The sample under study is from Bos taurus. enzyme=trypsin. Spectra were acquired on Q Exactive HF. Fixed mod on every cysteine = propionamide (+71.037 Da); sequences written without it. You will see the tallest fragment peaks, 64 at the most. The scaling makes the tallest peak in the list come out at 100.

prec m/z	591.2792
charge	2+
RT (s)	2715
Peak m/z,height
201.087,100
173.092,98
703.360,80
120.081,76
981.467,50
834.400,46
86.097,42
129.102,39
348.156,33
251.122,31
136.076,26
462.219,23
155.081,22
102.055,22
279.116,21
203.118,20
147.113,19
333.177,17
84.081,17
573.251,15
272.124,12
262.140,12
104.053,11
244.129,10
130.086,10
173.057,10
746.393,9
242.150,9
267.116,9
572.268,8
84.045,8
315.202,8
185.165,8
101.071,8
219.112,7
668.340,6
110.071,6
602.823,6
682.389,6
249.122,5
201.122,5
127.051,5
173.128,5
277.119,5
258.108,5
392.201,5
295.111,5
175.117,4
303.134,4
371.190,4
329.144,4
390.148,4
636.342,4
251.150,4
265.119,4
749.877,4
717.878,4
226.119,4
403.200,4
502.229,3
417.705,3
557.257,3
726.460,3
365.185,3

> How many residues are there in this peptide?
It contains 10 residues.

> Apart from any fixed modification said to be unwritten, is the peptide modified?
Modifications to report: none.

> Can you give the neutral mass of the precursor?
The calculation (m/z − 1.00728) × 2 returns 1180.544 Da.

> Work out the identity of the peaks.
84.045 -> immonium E-H2O; 84.081 -> immonium K-NH3; 86.097 -> immonium L/I; 101.071 -> immonium Q; 102.055 -> immonium E; 104.053 -> immonium M; 120.081 -> immonium F; 129.102 -> y1-H2O+; 130.086 -> y1-NH3+; 147.113 -> y1+; 173.092 -> a2+; 201.087 -> b2+; 242.150 -> LQ internal; 244.129 -> y2-H2O+; 249.122 -> EF-CO internal; 251.122 -> FM-CO internal; 258.108 -> QE internal; 262.140 -> y2+; 277.119 -> EF internal; 279.116 -> FM internal; 329.144 -> QEA internal; 333.177 -> y3+; 348.156 -> b3+; 371.190 -> LQE internal; 392.201 -> FML internal; 417.705 -> y7++; 462.219 -> y4+; 572.268 -> y5-H2O+; 573.251 -> y5-NH3+; 703.360 -> y6+; 834.400 -> y7+; 981.467 -> y8+

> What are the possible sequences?
AEFMLQEADK (confidence 99%)